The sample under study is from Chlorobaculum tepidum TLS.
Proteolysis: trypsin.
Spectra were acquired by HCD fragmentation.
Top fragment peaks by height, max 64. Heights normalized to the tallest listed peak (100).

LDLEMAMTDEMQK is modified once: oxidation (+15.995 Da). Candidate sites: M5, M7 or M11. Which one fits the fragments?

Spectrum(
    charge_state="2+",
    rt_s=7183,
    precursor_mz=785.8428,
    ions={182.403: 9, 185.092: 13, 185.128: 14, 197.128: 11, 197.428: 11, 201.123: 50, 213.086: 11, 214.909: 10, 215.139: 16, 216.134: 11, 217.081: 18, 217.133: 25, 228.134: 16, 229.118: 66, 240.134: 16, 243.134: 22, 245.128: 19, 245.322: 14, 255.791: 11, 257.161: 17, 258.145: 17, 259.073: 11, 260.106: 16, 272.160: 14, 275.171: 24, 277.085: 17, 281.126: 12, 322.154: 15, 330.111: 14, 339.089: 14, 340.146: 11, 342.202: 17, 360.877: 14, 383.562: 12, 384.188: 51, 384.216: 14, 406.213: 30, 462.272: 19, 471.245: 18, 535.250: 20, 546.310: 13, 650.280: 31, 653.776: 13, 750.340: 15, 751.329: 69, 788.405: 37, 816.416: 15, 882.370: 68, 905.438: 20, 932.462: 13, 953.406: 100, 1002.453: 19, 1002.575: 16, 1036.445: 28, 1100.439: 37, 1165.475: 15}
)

There is a fit between y7 at 882.370 and y8 at 953.406 and M5, and none between y7 at 882.370 and y8 at 953.406 and M7. The ions y6 at 751.329, y7 at 882.370 and y8 at 953.406 fit M5 and not M11. The site is M5, and the peptide is written LDLEM[Oxidation]AMTDEMQK.

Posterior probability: 0.99
Peak labels: y8 at 953.406, y6 at 751.329, y7 at 882.370, b2 at 229.118, a2 at 201.123, y9 at 1100.439, y5 at 650.280, y3 at 406.213, y9-CH4SO at 1036.445, y2 at 275.171, internal LE at 243.134, y4 at 535.250, internal TD at 217.081, b4 at 471.245, y2-H2O at 257.161, b3 at 342.202, y2-NH3 at 258.145, internal EM[Oxidation] at 277.085, internal LE-CO at 215.139, internal MQ at 260.106, b10 at 1165.475, internal EM[Oxidation]-H2O at 259.073